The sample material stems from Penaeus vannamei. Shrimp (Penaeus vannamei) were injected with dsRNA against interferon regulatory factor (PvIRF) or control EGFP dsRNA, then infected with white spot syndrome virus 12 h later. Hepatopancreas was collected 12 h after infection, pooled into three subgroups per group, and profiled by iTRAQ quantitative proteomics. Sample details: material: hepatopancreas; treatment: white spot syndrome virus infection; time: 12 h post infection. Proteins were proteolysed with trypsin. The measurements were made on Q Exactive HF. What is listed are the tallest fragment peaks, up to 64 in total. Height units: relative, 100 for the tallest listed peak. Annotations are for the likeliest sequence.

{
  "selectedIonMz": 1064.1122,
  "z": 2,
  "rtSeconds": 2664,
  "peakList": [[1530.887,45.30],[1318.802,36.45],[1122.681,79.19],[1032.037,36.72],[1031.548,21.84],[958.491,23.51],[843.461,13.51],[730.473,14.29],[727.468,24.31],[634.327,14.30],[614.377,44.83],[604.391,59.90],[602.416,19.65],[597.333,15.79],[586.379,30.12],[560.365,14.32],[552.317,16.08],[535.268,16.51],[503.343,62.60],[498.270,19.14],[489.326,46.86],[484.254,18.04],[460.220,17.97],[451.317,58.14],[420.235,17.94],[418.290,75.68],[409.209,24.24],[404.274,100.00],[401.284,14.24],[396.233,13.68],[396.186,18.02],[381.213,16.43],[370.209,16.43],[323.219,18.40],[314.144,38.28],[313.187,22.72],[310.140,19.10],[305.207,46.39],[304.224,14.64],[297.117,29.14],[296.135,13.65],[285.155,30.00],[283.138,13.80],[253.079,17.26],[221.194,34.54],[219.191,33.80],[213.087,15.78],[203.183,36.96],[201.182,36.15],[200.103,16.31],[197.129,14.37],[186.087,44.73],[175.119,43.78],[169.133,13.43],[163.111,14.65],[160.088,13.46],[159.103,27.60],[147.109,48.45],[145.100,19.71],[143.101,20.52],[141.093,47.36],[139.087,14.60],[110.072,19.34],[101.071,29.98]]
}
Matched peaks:
101.071 immonium Q
313.187 b3
370.209 b4
451.317 y1
498.270 b5
597.333 b6
614.377 y2
727.468 y3
1122.681 y7
1318.802 y9
1530.887 y11
Interpretation: IAQGQVPDPVPANIIYK[iTRAQ8plex] 99%
PTMs: an iTRAQ 8-plex tag on K17; Elemental formula: C91[13C]7H159N24[15N]O27; Theoretical neutral mass: 2126.2042 Da; Error: +2.6 ppm; Share of listed intensity explained: 21%; Bond coverage: 9 of 16; Source protein: Protein phosphatase 1E (C7M84_001077, A0A423TUP9); Organism: Penaeus vannamei; Order not fixed by the main ion series: I1-Q3, P7-D8, P9-V10, P11-I14